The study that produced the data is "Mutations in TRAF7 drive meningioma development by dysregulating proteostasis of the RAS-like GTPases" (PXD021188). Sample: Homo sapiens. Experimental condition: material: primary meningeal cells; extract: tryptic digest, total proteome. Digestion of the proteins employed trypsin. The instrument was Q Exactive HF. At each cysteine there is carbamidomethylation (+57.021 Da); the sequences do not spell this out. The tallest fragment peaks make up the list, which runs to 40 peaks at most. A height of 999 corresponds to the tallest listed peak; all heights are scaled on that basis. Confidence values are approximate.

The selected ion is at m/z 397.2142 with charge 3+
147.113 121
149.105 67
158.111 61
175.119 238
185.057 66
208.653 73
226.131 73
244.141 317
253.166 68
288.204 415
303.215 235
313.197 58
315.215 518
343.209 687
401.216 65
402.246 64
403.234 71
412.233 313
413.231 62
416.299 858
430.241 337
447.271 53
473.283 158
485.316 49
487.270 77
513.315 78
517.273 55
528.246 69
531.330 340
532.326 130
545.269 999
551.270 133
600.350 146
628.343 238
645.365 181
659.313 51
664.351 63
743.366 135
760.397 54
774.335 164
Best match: RSVSDNDIRK - 99%
Molecular formula: C47H84N18O18; Mass error: -0.3 ppm; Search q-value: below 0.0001; Source protein: Transitional endoplasmic reticulum ATPase (VCP, P55072); Residues the ladder does not order: none
Annotation:
147.113	y1
208.653	y3^2
226.131	b2-18
244.141	b2
303.215	y2
315.215	a3
343.209	b3
402.246	a4
412.233	b4-18
416.299	y3
430.241	b4
513.315	y4-18
517.273	y9^2
528.246	b5-17
531.330	y4
545.269	b5
628.343	y5-17
645.365	y5
659.313	b6
743.366	y6-17
760.397	y6
774.335	b7